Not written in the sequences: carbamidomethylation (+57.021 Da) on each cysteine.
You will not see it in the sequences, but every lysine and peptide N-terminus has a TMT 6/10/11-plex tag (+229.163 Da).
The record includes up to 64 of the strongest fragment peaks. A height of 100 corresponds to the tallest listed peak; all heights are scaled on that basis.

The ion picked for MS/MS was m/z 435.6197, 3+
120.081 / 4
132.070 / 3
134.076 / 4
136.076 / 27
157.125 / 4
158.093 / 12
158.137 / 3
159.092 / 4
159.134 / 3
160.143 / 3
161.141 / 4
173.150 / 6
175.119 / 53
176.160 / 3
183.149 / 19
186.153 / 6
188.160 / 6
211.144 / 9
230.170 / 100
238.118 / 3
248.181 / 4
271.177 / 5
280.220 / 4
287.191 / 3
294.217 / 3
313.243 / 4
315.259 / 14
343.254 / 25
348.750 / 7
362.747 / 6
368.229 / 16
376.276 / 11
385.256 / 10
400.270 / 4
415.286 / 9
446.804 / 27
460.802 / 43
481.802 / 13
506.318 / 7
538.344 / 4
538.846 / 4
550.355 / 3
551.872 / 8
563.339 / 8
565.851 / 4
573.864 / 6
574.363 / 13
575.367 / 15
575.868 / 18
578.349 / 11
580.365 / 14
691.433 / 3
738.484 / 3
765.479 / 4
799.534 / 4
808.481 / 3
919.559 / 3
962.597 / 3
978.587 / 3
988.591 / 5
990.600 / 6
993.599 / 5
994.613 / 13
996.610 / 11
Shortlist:
  LYGKPIR, probability 99%
Modifications: only the fixed ones
Calculated mass: 1303.8382 Da
Bond coverage: 5 of 6
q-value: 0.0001
Protein match: Splicing factor 3B subunit 4 (Sf3b4, Q8QZY9)
Taxon: Mus musculus
Order not fixed by the main ion series: P5-I6
Fragment annotation: 175.119 = y_1 | 385.256 = y_3 | 799.534 = y_5 | 400.270 = y_5^2+ | 962.597 = y_6 | 481.802 = y_6^2+ | 343.254 = b_1 | 506.318 = b_2 | 563.339 = b_3 | 460.802 = b_4^2+ | 158.093 = y_1-NH3 | 271.177 = y_2-NH3 | 368.229 = y_3-NH3 | 315.259 = a_1 | 578.349 = YGK internal | 136.076 = Y immonium | 230.170 = whole tag

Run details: The material is from Mus musculus. The sample: material: liver. Cleaved with trypsin. Note that the instrument was Q Exactive HF.